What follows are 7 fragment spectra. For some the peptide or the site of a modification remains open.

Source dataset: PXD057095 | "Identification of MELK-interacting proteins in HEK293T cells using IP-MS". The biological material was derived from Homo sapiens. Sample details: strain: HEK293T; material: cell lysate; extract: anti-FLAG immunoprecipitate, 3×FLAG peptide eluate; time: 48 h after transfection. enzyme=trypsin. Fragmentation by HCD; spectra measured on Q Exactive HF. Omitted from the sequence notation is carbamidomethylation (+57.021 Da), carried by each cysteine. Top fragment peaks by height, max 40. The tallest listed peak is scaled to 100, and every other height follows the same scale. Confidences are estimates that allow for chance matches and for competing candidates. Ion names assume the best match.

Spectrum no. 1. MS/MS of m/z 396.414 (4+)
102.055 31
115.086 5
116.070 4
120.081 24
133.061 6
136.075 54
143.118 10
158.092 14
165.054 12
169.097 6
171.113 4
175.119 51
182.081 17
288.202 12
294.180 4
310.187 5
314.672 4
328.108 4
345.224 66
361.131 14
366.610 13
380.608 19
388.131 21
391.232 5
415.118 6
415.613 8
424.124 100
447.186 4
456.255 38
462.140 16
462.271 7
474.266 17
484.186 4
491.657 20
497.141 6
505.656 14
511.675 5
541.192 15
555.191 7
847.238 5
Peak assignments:
| m/z | ion |
|---|---|
| 175.119 | y(1)+ |
| 288.202 | y(2)+ |
| 345.224 | y(3)+ |
| 474.266 | y(4)+ |
| 847.238 | b(7)+ |
| 158.092 | y(1)-NH3+ |
| 456.255 | y(4)-H2O+ |
| 102.055 | immonium E |
| 136.075 | immonium Y |
Putative peptide: DQGTYEDYVEGLR + a calcium ion in place of two protons (+37.947 Da) (site open)
Confidence: 40%
Alternatives: none

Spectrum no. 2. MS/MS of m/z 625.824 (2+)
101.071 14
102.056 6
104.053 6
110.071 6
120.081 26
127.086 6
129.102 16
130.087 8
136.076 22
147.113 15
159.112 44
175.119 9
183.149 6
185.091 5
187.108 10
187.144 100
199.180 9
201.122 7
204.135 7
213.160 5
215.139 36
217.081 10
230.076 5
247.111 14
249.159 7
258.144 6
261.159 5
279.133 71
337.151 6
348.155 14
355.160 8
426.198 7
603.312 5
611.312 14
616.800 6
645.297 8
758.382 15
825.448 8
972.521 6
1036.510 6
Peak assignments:
| m/z | ion |
|---|---|
| 279.133 | y(2)+ |
| 426.198 | y(3)+ |
| 1036.510 | y(9)+ |
| 215.139 | b(2)+ |
| 825.448 | b(8)+ |
| 972.521 | b(9)+ |
| 187.144 | a(2)+ |
| 110.071 | immonium H |
| 120.081 | immonium F |
| 136.076 | immonium Y |
Putative peptide: TILTTSHAFPY
Confidence: 25%
Alternatives: none

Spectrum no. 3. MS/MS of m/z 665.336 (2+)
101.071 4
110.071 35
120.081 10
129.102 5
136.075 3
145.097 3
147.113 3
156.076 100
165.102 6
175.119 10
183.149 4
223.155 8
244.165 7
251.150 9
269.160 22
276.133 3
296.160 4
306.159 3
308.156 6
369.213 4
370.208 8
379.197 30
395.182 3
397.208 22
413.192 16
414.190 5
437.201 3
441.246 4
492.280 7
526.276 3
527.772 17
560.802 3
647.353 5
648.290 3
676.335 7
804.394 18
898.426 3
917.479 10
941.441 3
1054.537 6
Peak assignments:
| m/z | ion |
|---|---|
| 175.119 | y(1)+ |
| 676.335 | y(6)+ |
| 804.394 | y(7)+ |
| 917.479 | y(8)+ |
| 1054.537 | y(9)+ |
| 527.772 | y(9)++ |
| 276.133 | b(2)+ |
| 413.192 | b(3)+ |
| 526.276 | b(4)+ |
| 395.182 | b(3)-H2O+ |
| 101.071 | immonium Q |
| 110.071 | immonium H |
| 120.081 | immonium F |
Putative peptide: FQHIQSAQSQR
Confidence: 99%
Alternatives: none
Elemental formula: C56H88N20O18
From protein: Thyroid hormone receptor-associated protein 3 (THRAP3, Q9Y2W1)
Cleavage: one end was not made by the enzyme

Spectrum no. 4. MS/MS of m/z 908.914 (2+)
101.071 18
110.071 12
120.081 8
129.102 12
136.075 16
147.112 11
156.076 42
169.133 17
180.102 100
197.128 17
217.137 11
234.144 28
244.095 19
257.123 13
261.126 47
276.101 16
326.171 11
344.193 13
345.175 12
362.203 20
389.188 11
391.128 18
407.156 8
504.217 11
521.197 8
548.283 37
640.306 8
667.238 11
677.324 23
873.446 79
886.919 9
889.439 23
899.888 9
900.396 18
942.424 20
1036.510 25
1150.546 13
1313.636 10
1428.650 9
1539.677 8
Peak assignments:
| m/z | ion |
|---|---|
| 147.112 | y(1)+ |
| 234.144 | y(2)+ |
| 362.203 | y(3)+ |
| 548.283 | y(4)+ |
| 677.324 | y(5)+ |
| 873.446 | y(7)+ |
| 1036.510 | y(8)+ |
| 1150.546 | y(9)+ |
| 1428.650 | y(11)+ |
| 261.126 | b(2)+ |
| 389.188 | b(3)+ |
| 504.217 | b(4)+ |
| 129.102 | y(1)-H2O+ |
| 344.193 | y(3)-H2O+ |
| 345.175 | y(3)-NH3+ |
| 1539.677 | y(12)-NH3+ |
| 197.128 | b(2)-CH4SO+ |
| 900.396 | p-NH3++ |
| 276.101 | internal-M(ox)Q |
| 326.171 | internal-PVE |
| 391.128 | internal-M(ox)QD |
| 407.156 | internal-QDY |
| 521.197 | internal-QDYN |
| 640.306 | internal-PVEWQ |
| 101.071 | immonium Q |
| 136.075 | immonium Y |
Putative peptide: IM(ox)QDYNYPVEWQSK
Confidence: 99%
Alternatives: none
Elemental formula: C82H117N19O26S
From protein: Maternal embryonic leucine zipper kinase (MELK, Q14680)
Cleavage: one end was not made by the enzyme

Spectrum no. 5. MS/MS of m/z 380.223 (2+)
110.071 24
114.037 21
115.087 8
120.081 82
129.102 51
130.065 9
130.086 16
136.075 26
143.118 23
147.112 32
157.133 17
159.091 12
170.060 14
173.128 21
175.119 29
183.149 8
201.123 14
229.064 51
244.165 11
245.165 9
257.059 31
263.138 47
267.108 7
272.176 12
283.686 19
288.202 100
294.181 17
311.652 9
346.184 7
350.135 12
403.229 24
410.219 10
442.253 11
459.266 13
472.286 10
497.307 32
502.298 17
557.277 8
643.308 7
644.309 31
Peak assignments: no ion series assigned
Putative peptide: no peptide assigned

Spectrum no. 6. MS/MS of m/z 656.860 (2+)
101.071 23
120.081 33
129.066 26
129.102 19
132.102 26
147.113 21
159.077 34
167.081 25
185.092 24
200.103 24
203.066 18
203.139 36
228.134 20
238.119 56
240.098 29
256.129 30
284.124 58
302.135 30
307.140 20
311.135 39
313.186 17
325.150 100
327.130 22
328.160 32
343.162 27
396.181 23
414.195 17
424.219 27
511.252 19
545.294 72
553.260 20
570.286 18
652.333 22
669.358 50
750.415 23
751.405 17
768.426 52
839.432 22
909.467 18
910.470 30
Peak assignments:
| m/z | ion |
|---|---|
| 132.102 | y(1)+ |
| 203.139 | y(2)+ |
| 545.294 | y(6)+ |
| 200.103 | b(2)+ |
| 328.160 | b(3)+ |
| 570.286 | b(5)+ |
| 669.358 | b(6)+ |
| 768.426 | b(7)+ |
| 311.135 | b(3)-NH3+ |
| 424.219 | b(4)-NH3+ |
| 553.260 | b(5)-NH3+ |
| 652.333 | b(6)-NH3+ |
| 750.415 | b(7)-H2O+ |
| 751.405 | b(7)-NH3+ |
| 101.071 | a(1)+ |
| 238.119 | internal-PSA-H2O |
| 256.129 | internal-PSA |
| 313.186 | internal-AQI |
| 343.162 | internal-PSAS |
Putative peptide: QAQIEVVPSASAL
Confidence: 99%
Alternatives: none
Elemental formula: C57H97N15O20
From protein: Large ribosomal subunit protein uL11 (RPL12, P30050)
Cleavage: one end was not made by the enzyme

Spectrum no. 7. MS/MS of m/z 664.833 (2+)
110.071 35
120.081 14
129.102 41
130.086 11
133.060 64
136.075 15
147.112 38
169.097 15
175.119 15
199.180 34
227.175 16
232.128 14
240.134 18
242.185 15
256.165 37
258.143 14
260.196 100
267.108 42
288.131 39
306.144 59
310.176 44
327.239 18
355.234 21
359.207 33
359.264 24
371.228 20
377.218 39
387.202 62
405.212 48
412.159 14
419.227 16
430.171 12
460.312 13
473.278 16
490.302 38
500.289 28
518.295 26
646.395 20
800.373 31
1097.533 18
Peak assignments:
| m/z | ion |
|---|---|
| 133.060 | y(1)+ |
| 232.128 | y(2)+ |
| 227.175 | b(2)+ |
| 1097.533 | b(9)+ |
| 199.180 | a(2)+ |
| 110.071 | immonium H |
| 136.075 | immonium Y |
Putative peptide: LINYHQEQAVN
Confidence: 30%
Alternatives: none